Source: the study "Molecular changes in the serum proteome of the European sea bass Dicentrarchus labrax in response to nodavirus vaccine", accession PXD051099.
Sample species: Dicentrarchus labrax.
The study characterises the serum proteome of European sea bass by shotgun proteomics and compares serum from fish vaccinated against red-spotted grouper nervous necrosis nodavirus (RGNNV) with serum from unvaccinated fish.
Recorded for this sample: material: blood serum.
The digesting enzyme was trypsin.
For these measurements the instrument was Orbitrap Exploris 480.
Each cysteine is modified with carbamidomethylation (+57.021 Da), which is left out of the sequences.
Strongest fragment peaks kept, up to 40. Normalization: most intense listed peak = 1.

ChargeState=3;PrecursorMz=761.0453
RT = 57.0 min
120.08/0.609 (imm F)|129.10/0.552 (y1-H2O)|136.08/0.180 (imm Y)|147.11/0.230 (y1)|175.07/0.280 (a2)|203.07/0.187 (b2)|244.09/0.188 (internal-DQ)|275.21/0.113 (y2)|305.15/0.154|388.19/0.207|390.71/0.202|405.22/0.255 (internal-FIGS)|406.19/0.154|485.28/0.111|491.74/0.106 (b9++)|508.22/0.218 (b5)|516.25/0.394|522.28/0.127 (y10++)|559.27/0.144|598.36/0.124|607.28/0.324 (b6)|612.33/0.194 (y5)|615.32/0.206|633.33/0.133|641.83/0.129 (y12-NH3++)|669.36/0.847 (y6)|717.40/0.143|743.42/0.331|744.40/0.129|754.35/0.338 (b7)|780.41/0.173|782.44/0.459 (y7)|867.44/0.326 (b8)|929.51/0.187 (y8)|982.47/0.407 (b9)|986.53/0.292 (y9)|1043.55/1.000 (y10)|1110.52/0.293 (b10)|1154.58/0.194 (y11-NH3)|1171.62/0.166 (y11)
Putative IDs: {"DSPAHVFLDQQGGFIGSSYKK": "near certain, 99%"}
PTMs: none
Calculated monoisotopic mass: 2280.1175 Da
Share of listed intensity explained: 76%
Bond coverage: 15 of 20
Protein match: Hephaestin (cp, A0A8C4EIT7)
Location: 746-766
Species: Dicentrarchus labrax
Stretches of unproven order: D1-S2, P3-H5, S17-Y19